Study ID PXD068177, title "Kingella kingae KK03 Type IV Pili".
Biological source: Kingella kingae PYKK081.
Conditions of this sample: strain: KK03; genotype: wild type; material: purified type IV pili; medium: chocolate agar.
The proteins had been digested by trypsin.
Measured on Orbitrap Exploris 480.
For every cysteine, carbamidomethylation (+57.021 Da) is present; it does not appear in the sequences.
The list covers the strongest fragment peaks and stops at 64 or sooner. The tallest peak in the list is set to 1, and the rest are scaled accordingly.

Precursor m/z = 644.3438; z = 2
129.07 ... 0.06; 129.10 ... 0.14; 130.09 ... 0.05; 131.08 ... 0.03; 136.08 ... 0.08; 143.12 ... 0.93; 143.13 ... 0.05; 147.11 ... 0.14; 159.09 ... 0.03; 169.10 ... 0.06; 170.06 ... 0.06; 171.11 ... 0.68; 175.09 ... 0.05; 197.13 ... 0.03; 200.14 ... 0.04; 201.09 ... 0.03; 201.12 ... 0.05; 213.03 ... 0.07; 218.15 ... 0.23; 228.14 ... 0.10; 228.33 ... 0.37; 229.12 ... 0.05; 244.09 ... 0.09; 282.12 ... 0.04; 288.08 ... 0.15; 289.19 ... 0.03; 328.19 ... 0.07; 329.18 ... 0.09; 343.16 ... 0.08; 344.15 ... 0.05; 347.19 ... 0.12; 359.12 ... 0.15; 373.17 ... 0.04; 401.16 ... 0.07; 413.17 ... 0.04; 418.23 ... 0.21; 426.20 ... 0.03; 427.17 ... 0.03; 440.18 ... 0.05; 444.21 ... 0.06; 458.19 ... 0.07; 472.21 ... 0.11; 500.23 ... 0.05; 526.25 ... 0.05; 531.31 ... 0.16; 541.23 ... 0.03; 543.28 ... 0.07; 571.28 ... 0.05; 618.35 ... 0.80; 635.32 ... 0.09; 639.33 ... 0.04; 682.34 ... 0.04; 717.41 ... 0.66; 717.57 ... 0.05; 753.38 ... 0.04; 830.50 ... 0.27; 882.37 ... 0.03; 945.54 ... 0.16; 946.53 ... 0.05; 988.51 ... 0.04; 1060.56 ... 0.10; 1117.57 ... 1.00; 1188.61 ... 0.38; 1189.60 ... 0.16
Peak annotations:
- 129.07: internal-AG
- 129.10: y1-H2O
- 130.09: y1-NH3
- 143.12: a2
- 147.11: y1
- 171.11: b2
- 200.14: a3
- 201.09: internal-AE
- 201.12: y2-NH3
- 218.15: y2
- 228.14: b3
- 229.12: internal-DL
- 244.09: internal-AGD
- 288.08: internal-GDD
- 328.19: internal-DLV
- 329.18: y3-H2O
- 343.16: b4
- 344.15: internal-DDL
- 347.19: y3
- 359.12: internal-AGDD
- 418.23: y4
- 440.18: b5-H2O
- 458.19: b5
- 531.31: y5
- 543.28: a6
- 571.28: b6
- 618.35: y6
- 717.41: y7
- 830.50: y8
- 945.54: y9
- 1060.56: y10
- 1117.57: y11
- 1188.61: y12
Candidates:
* VAGDDLVSLAEAK: 0.99
Mods: none | Theoretical neutral mass: 1286.6718 Da | Intensity explained: 79% | Bonds covered: 12 of 12 | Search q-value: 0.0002 | Source protein: Serralysin (NCTC10529_01671, A0AAX2J4U5) | Species: Kingella kingae | Order taken from the database: none